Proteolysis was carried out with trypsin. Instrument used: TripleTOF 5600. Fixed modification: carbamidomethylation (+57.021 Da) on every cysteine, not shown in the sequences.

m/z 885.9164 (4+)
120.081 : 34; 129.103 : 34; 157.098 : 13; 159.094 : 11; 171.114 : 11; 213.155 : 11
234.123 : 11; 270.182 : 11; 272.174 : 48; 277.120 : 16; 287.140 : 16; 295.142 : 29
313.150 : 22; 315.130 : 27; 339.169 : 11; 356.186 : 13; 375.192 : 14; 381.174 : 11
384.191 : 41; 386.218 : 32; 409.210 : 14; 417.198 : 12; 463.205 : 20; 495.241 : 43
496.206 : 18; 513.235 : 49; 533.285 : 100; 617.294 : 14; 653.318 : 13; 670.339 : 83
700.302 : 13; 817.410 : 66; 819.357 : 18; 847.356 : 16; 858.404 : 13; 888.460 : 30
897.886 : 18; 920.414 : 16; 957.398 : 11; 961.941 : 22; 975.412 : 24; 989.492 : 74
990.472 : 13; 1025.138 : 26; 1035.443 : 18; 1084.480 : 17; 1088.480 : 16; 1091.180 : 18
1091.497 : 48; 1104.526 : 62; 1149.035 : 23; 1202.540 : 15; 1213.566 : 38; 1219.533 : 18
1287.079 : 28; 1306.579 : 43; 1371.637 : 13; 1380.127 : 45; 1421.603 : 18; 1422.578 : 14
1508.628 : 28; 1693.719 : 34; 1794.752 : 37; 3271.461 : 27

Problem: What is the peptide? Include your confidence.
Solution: {"GVIPTNAEWFEINFKTGQSDSDDTAFHFNPR": 0.99}

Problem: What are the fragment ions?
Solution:
- y4+, 533.285
- y5+, 670.339
- y8+, 989.492
- y6+, 817.410
- y9+, 1104.526
- y2+, 272.174
- y23++, 1380.127
- y11+, 1306.579
- int PTNA, 384.191
- y21++, 1213.566
- y16+, 1794.752
- a2+, 129.103
- y15+, 1693.719
- immonium F, 120.081
- y3+, 386.218
- y7+, 888.460
- int PTN-H2O, 295.142
- y22++, 1287.079
- y13+, 1508.628
- int NAE, 315.130
- y28+, 3271.461
- y26+++, 1025.138
- y20++, 1149.035
- y17++, 961.941
- int PTN, 313.150
- y28+++, 1091.180
- y16++, 897.886
- y10+, 1219.533
- y12+, 1421.603
- int FE, 277.120
- y15++, 847.356
- y23+++, 920.414
- y10-NH3+, 1202.540
- y6++, 409.210
- b2+, 157.098
- y22+++, 858.404
- y5-NH3+, 653.318
- y23-NH3++, 1371.637
- immonium W, 159.094
- b3+, 270.182